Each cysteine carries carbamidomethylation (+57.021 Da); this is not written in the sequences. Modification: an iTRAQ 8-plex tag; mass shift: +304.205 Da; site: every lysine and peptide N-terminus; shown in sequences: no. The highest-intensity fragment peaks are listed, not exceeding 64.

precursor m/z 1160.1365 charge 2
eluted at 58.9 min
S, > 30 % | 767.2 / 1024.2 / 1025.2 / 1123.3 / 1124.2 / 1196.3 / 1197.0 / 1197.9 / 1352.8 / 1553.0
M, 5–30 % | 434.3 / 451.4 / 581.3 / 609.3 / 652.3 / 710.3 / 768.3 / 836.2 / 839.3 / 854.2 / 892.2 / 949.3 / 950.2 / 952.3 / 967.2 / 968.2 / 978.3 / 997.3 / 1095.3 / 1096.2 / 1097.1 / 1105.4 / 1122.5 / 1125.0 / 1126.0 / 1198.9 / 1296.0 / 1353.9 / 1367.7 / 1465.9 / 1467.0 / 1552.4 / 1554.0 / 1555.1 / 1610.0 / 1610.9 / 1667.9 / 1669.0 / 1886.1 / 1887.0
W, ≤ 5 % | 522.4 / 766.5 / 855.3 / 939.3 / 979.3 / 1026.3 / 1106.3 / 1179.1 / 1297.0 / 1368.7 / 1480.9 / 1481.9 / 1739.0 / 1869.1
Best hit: EFADSLGVPFLETSAK
Chance of being right: 99%
Alternative assignments: none found
Chemical formula: C92[13C]14H167N23[15N]2O32 | Matched intensity: 72% | Cleavages seen: 14 of 15 | Order taken from the database: P9-F10
Peaks accounted for: [(1123.3, "b8+"), (1124.2, "b8+ iso1"), (1196.3, "y8+"), (1024.2, "b7+"), (767.2, "b4+"), (1553.0, "y12+"), (1025.2, "b7+ iso1"), (1352.8, "y10+"), (1554.0, "y12+ iso1"), (949.3, "b6-H2O+"), (967.2, "b6+"), (1353.9, "y10+ iso1"), (768.3, "b4+ iso1"), (434.3, "b1+ or y1-NH3+"), (854.2, "b5+"), (710.3, "y4+"), (652.3, "b3+"), (451.4, "y1+"), (581.3, "b2+"), (1886.1, "y15+"), (1465.9, "y11+"), (1667.9, "y13+"), (968.2, "b6+ iso1"), (950.2, "b6-H2O+ iso1"), (1610.0, "b12+"), (836.2, "b5-H2O+"), (1367.7, "b10+"), (609.3, "y3+"), (952.3, "y6+"), (839.3, "y5+"), (1105.4, "b8-H2O+"), (1887.0, "y15+ iso1"), (1669.0, "y13+ iso1"), (1610.9, "b12+ iso1"), (1467.0, "y11+ iso1"), (1739.0, "y14+"), (939.3, "a6+"), (855.3, "b5+ iso1"), (1368.7, "b10+ iso1"), (1106.3, "b8-H2O+ iso1"), (522.4, "y2+"), (1481.9, "b11+ iso1"), (1480.9, "b11+")]

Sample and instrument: Taxon: Rattus rattus. Protease: trypsin. How were the spectra acquired? On LTQ Orbitrap Velos, using CID. The fragment scans are low resolution (about ±0.5 m/z).